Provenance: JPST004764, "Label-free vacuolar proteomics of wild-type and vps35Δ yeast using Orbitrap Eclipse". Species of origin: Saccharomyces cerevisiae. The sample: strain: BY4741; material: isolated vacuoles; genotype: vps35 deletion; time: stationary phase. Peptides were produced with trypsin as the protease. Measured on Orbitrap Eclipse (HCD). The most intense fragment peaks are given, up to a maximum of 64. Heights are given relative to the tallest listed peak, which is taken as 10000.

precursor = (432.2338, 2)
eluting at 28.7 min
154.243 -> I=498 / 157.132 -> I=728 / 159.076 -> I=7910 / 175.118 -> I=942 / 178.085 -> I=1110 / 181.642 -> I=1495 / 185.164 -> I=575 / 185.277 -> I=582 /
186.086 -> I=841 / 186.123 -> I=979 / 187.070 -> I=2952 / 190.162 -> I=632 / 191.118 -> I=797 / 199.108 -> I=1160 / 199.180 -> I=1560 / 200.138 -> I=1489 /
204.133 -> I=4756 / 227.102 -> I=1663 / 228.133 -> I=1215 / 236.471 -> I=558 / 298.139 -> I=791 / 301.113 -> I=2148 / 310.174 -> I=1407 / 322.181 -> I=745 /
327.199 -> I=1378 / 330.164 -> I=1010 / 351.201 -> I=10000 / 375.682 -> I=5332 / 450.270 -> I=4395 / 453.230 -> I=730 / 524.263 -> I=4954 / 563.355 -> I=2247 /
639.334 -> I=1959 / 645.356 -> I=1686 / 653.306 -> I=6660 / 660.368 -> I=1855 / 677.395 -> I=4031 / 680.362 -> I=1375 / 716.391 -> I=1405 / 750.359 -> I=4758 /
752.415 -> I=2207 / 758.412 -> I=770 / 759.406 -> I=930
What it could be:
1. DANLVFGK [almost certain]
Modifications: none; Chemical formula: C39H62N10O12; Calculated monoisotopic mass: 862.4549 Da; Precursor error: -2.1 ppm; Intensity explained: 49%; Bond coverage: 5 of 7; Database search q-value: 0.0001; Stretches of unproven order: D1-A2, G7-K8
Fragment matches:
351.201,y3
159.076,a2
204.133,y2
450.270,y4
677.395,y6
187.070,b2
563.355,y5
301.113,b3
660.368,y6-NH3
200.138,internal NL-CO
327.199,internal NLV
228.133,internal NL
186.123,y2-H2O
186.086,internal AN